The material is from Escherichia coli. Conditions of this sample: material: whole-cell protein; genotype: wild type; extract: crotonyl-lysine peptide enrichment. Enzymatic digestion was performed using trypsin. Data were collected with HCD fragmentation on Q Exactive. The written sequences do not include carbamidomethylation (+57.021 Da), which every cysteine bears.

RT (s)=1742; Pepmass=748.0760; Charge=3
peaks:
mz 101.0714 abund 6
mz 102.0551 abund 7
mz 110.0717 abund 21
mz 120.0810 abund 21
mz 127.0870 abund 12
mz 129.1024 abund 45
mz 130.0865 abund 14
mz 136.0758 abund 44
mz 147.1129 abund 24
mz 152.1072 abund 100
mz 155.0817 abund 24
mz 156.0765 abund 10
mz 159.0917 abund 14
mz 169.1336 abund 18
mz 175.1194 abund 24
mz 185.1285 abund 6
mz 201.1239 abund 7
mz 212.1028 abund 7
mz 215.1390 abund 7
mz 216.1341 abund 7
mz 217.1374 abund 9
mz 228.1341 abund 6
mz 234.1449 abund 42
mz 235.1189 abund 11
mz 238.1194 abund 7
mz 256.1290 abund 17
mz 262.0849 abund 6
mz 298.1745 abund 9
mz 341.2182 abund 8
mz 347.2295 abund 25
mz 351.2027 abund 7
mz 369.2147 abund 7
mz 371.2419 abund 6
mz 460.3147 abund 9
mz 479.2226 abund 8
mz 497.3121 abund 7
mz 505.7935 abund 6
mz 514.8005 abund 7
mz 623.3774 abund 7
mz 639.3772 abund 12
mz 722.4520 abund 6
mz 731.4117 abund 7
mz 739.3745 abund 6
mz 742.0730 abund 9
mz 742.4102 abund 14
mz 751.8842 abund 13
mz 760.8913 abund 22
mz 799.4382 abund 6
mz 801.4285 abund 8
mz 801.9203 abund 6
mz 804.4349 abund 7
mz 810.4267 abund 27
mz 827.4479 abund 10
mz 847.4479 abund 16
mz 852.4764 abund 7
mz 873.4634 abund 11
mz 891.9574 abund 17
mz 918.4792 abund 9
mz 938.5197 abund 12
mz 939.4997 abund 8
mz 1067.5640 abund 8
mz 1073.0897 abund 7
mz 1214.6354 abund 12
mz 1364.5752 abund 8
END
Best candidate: PGTIKPHTK(cr)FESEVYILSK
Confidence in the match: 90%
Modifications: crotonylation on K9; Calculated mass: 2241.2045 Da; Mass error: +0.7 ppm; Explained intensity: 66%; Bonds covered: 14 of 18; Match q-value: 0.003; Species: Escherichia coli; Measured neutral mass: 2241.206 Da; Residues the ladder does not order: P6-K9, S12-E13
Peak assignments: 129.1024 y1-H2O, 136.0758 imm Y, 234.1449 y2, 810.4267 b14^2+, 347.2295 y3, 147.1129 y1, 155.0817 b2, 760.8913 b13^2+, 120.0810 imm F, 110.0717 imm H, 891.9574 b15^2+, 256.1290 b3, 742.4102 precursor-NH3^3+, 130.0865 y1-NH3, 751.8842 b13-H2O^2+, 1214.6354 y10, 938.5197 y8, 127.0870 a2, 873.4634 y14^2+, 235.1189 int PH, 460.3147 y4, 742.0730 precursor-H2O^3+, 298.1745 int TK(cr), 801.4285 b14-H2O^2+, 341.2182 a4, 939.4997 b16-H2O^2+, 1067.5640 y9, 623.3774 y5, 1073.0897 y18^2+, 216.1341 y2-H2O, 497.3121 b5, 514.8005 b9^2+, 102.0551 imm E, 238.1194 b3-H2O, 215.1390 int TI, 369.2147 b4, 201.1239 int LS, 351.2027 b4-H2O, 505.7935 b9-H2O^2+, 228.1341 a3, 722.4520 y6, 801.9203 b14-NH3^2+